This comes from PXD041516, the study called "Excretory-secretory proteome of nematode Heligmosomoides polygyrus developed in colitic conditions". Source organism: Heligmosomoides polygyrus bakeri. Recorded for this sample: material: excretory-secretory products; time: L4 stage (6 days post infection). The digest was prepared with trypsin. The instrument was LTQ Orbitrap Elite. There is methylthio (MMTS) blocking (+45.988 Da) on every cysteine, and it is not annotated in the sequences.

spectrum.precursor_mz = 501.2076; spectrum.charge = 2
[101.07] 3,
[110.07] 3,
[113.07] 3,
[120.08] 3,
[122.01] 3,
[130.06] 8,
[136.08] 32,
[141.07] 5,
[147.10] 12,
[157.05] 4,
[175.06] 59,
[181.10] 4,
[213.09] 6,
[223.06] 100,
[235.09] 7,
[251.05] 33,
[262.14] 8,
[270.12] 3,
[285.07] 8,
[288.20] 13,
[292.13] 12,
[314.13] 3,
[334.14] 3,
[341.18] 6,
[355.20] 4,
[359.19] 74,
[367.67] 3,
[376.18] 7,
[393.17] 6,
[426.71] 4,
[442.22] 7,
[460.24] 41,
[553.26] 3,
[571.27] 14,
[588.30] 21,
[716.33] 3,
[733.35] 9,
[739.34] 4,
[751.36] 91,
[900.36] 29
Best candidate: TCYQTPDK (firm, 99%)
Modified residues: only the fixed ones; Monoisotopic mass: 1000.3994 Da; Mass error: +1.2 ppm; Intensity explained: 73%; Bond coverage: 6 of 7; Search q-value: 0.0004; Protein match: Carboxylic ester hydrolase (ACE-1, F6LW93); Location: 88-95; Species: Heligmosomoides polygyrus; Neutral mass: 1000.401 Da
Ions assigned: 223.06 is a2 | 751.36 is y6 | 359.19 is y3 | 460.24 is y4 | 251.05 is b2 | 136.08 is imm(Y) | 900.36 is y7 | 588.30 is y5 | 571.27 is y5-NH3 | 292.13 is int(YQ) | 733.35 is y6-H2O | 262.14 is y2 | 376.18 is y6++ | 341.18 is y3-H2O | 367.67 is y6-NH3++ | 101.07 is imm(Q)